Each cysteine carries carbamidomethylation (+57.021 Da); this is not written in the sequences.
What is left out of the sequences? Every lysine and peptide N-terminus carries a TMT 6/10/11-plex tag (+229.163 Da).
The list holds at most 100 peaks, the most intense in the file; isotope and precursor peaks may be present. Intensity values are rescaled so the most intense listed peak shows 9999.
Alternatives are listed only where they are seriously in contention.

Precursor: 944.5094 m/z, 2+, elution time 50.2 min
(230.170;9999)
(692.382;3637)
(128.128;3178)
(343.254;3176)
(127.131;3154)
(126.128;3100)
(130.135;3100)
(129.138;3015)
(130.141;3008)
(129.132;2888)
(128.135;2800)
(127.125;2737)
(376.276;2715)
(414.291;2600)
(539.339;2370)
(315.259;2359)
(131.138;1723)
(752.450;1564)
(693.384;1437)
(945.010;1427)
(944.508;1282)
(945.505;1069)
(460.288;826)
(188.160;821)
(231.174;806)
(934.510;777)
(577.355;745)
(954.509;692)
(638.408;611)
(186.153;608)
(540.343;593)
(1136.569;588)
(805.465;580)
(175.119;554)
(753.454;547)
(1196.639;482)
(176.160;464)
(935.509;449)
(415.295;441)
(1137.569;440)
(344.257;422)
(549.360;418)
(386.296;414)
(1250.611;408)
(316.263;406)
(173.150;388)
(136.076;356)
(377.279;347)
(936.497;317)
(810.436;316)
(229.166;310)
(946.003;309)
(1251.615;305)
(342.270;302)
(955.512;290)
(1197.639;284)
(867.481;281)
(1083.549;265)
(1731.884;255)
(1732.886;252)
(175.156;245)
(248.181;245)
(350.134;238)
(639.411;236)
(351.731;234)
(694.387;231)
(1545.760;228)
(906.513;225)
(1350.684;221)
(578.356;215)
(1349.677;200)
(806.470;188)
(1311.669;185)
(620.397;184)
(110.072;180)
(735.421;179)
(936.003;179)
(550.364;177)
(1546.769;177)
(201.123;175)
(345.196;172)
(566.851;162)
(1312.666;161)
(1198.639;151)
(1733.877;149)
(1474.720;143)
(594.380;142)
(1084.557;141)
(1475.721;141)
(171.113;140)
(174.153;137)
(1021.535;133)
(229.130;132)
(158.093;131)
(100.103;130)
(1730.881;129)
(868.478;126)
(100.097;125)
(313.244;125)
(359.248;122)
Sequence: IAYDLQ(deam)SDNVYK
Reliability: firm
PTMs: deamidation on Q6
Elemental formula: C80[13C]8H136N16[15N]2O27
Theoretical neutral mass: 1887.0031 Da
Error: +0.6 ppm
Intensity explained: 91%
Bond coverage: 11 of 11
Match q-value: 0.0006
Protein match: Nebulin (Neb, A0A571BF58)
Position in protein: 5068-5079
Measured neutral mass: 1887.004 Da
Annotated peaks: y1 +K (376.276), y2 +Y (539.339), y3 +V (638.408), y4 +N (752.450), y5 +D (867.481), y6 +S (954.509), y7 +Q(deam) (1083.549), y8 +L (1196.639), y9 +D (1311.669), y10 +Y (1474.720), y11 +A (1545.760), b1 +I (343.254), b2 +A (414.291), b3 +Y (577.355), b4 +D (692.382), b5 +L (805.465), b6 +Q(deam) (934.510), b7 +S (1021.535), b8 +D (1136.569), b9 +N (1250.611), b10 +V (1349.677), y1-NH3 (359.248), y3-H2O (620.397), y4-NH3 (735.421), y6-H2O (936.497), a1 (315.259), a2 (386.296), a3 (549.360), a6 (906.513), prec^2+ (944.508), internal AYD (350.134), immonium Y (136.076), cleaved tag (230.170), tag reporter (126.128), tag reporter (127.125), tag reporter (127.131), tag reporter (128.128), tag reporter (128.135), tag reporter (129.132), tag reporter (129.138), tag reporter (130.135), tag reporter (130.141), tag reporter (131.138), cleaved tag isotope (231.174), a1 isotope (316.263), b1 isotope (344.257), y1 isotope (377.279), b2 isotope (415.295), y2 isotope (540.343), a3 isotope (550.364), b3 isotope (578.356), y3 isotope (639.411), b4 isotope (693.384), b4 2nd isotope (694.387), y4 isotope (753.454), b5 isotope (806.470), y5 isotope (868.478), b6 isotope (935.509), prec^2+ isotope (945.010), prec^2+ 2nd isotope (945.505), prec^2+ 3rd isotope (946.003), y6 isotope (955.512), y7 isotope (1084.557), b8 isotope (1137.569), y8 isotope (1197.639), y8 2nd isotope (1198.639), b9 isotope (1251.615), y9 isotope (1312.666), b10 isotope (1350.684), y10 isotope (1475.721), y11 isotope (1546.769)

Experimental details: The sample under study is from Mus musculus. Recorded for this sample: strain: C57BL/6 background; material: tibialis anterior muscle; health: mixed: healthy and Duchenne muscular dystrophy models; time: 16 weeks of age; multiplexed genotypes: wild type, mdx, mdx52 (3 mice each); fraction: IEF fraction 21. Digestion of the proteins employed trypsin. The peptide ions were fragmented by HCD; the mass spectrometer was Q Exactive.